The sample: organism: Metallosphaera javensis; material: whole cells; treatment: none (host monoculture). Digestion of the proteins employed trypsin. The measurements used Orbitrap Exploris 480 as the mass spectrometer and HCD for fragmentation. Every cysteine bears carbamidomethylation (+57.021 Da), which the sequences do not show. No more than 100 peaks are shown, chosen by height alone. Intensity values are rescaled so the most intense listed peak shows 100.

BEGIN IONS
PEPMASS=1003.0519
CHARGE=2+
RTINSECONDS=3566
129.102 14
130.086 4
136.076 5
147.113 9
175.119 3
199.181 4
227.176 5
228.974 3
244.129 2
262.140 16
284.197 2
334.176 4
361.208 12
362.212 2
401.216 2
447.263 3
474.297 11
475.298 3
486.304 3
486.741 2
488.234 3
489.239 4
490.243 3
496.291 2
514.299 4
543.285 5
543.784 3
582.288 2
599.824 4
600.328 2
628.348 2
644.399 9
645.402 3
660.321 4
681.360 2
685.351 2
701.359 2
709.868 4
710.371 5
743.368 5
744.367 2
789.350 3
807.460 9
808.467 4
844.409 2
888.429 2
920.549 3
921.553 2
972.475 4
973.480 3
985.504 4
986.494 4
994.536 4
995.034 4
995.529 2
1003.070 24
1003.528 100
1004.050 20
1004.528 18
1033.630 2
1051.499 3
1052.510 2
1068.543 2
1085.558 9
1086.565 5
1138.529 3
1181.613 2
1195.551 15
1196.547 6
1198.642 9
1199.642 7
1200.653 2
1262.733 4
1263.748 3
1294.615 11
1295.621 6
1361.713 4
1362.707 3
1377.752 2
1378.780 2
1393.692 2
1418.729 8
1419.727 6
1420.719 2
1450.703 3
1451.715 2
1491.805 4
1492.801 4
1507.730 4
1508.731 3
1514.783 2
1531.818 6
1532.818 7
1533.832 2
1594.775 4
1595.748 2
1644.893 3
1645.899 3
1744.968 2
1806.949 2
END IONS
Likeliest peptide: KAGGSINDTQLIYGIIVDK
How sure: 0.99
Other possibilities: nothing close
Chemical formula: C89H149N23O29
Calculated monoisotopic mass: 2004.0892 Da
Error: +0.0 ppm
Explained intensity: 52%
Cleavages seen: 14 of 18
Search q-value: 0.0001
Neutral mass: 2004.089 Da
Explained peaks: {"129.102": "y1-H2O+", "130.086": "y1-NH3+", "136.076": "imm. Y", "147.113": "y1+", "199.181": "internal LI-CO", "227.176": "internal LI", "244.129": "y2-H2O+", "262.140": "y2+", "284.197": "internal GII", "334.176": "internal IYG", "361.208": "y3+", "362.212": "y3+ isotope", "401.216": "b5+", "447.263": "internal LIYG", "474.297": "y4+", "475.298": "y4+ isotope", "486.304": "a6+", "486.741": "b10++", "496.291": "b6-H2O+", "514.299": "b6+", "543.285": "b11++", "543.784": "b11++ isotope", "599.824": "b12++", "600.328": "b12++ isotope", "628.348": "b7+", "644.399": "y6+", "645.402": "y6+ isotope", "681.360": "b13++", "701.359": "b14-NH3++", "709.868": "b14++", "710.371": "b14++ isotope", "743.368": "b8+", "744.367": "b8+ isotope", "807.460": "y7+", "808.467": "y7+ isotope", "844.409": "b9+", "920.549": "y8+", "921.553": "y8+ isotope", "972.475": "b10+", "973.480": "b10+ isotope", "994.536": "parent-NH3++", "995.034": "parent-NH3++ isotope", "995.529": "parent-NH3++ 2nd isotope", "1033.630": "y9+", "1068.543": "b11-NH3+", "1085.558": "b11+", "1086.565": "b11+ isotope", "1181.613": "b12-NH3+", "1198.642": "b12+", "1199.642": "b12+ isotope", "1200.653": "b12+ 2nd isotope", "1262.733": "y11+", "1361.713": "b13+", "1362.707": "b13+ isotope", "1377.752": "y12+", "1418.729": "b14+", "1419.727": "b14+ isotope", "1420.719": "b14+ 2nd isotope", "1491.805": "y13+", "1492.801": "y13+ isotope", "1514.783": "b15-NH3+", "1531.818": "b15+", "1532.818": "b15+ isotope", "1533.832": "b15+ 2nd isotope", "1644.893": "b16+", "1645.899": "b16+ isotope"}